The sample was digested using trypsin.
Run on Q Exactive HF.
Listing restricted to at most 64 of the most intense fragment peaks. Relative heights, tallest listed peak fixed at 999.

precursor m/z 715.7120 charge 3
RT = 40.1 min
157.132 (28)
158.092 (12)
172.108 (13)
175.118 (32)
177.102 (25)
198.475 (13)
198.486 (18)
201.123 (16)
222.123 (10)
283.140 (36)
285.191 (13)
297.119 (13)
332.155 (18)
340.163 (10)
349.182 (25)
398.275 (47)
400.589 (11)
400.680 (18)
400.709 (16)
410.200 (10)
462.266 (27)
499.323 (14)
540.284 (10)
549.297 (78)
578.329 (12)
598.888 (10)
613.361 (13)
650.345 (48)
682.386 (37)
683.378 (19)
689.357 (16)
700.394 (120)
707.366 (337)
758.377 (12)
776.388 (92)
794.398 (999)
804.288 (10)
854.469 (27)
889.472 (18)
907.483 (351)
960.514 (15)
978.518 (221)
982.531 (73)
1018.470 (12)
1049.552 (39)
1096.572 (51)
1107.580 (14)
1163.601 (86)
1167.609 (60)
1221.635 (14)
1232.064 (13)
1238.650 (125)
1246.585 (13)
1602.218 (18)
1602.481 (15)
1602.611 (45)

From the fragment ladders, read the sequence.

The 3+ precursor ion, m/z 715.7120, has neutral mass 2144.114 Da.

Starting from water plus a proton (19.018), the y series reads from the C-terminus:
y1 175.118: +156.100 = R
y3 349.182: +174.064 = a gap consistent with S + S
y4 462.266: +113.084 = L/I
y5 549.297: +87.031 = S
y6 650.345: +101.048 = T
y7 707.366: +57.021 = G
y8 794.398: +87.032 = S
y9 907.483: +113.085 = L/I
y10 978.518: +71.035 = A
y11 1049.552: +71.034 = A
y(n) 1163.601: +114.049 = a gap consistent with N, or G + G
Remaining mass between the last y ion and MH+: 981.52 = a stretch that the mass alone does not identify

Take a proton (1.007) as the start and read the b series from the N-terminus:
b(n) 285.191: +284.184 = a gap that could be K + R
b(n) 398.275: +113.084 = L/I
b(n) 499.323: +101.048 = T
b(n) 613.361: +114.038 = N
b(n) 700.394: +87.033 = S
b(n) 854.469: +154.075 = a gap that could be G + P
b(n) 982.531: +128.062 = Q
b(n) 1096.572: +114.041 = a gap consistent with N, or G + G
b(n) 1167.609: +71.037 = A
b(n) 1238.650: +71.041 = A

Combined: [284.184]LTNS[154.075]Q[114.041]AALSGTSL[174.064]R. These steps give only the mass of each gap. Each L may be isoleucine.

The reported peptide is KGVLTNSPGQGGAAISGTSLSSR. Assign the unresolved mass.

- KGV: calculated 284.185, observed 284.184
- PG: calculated 154.074, observed 154.075
- GG: calculated 114.043, observed 114.041
- SS: calculated 174.064, observed 174.064
Whole peptide: calculated 2144.119 Da, measured 2144.114.

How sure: 99%
Peak labels:
158.092 y1-NH3
175.118 y1
201.123 internal IS
283.140 internal PGQ
285.191 b3
332.155 y3-NH3
340.163 internal PGQG
349.182 y3
398.275 b4
462.266 y4
499.323 b5
549.297 y5
613.361 b6
650.345 y6
682.386 b7-H2O
689.357 y7-H2O
700.394 b7
707.366 y7
758.377 y17-NH3(2+)
776.388 y8-H2O
794.398 y8
854.469 b9
889.472 y9-H2O
907.483 y9
960.514 y10-H2O
978.518 y10
982.531 b10
1049.552 y11
1096.572 b12
1163.601 y13
1167.609 b13
1238.650 b14